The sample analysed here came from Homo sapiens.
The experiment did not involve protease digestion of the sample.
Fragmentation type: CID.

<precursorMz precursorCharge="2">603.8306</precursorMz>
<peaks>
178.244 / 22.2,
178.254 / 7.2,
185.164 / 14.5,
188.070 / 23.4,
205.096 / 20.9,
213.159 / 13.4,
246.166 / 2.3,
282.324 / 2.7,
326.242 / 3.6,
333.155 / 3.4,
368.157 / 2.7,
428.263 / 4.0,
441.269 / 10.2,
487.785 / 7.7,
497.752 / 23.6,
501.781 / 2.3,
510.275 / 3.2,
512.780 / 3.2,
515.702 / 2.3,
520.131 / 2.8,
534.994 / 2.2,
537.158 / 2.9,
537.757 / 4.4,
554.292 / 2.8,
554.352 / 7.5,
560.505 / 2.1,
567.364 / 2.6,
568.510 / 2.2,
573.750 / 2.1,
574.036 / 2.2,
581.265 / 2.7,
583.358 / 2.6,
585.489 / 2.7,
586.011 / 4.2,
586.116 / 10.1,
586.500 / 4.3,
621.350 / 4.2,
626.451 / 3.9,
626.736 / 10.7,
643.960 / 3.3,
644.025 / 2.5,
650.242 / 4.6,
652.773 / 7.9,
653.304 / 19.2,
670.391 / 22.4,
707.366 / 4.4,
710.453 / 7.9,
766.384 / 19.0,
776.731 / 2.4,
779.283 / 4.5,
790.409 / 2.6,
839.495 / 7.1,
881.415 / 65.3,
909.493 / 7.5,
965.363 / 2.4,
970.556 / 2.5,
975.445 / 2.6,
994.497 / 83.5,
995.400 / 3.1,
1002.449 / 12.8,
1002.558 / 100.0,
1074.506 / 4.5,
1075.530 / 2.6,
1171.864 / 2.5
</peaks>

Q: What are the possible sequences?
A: {"VLIDIREYW": "99%"}

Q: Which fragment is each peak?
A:
185.164,a2
205.096,y1
213.159,b2
326.242,b3
368.157,y2
441.269,b4
497.752,y7++
501.781,b8++
554.292,y8++
554.352,b5
653.304,y4
710.453,b6
766.384,y5
839.495,b7
881.415,y6
994.497,y7
1002.558,b8

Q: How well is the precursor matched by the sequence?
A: Theory gives m/z 603.8295; the error is then +1.8 ppm.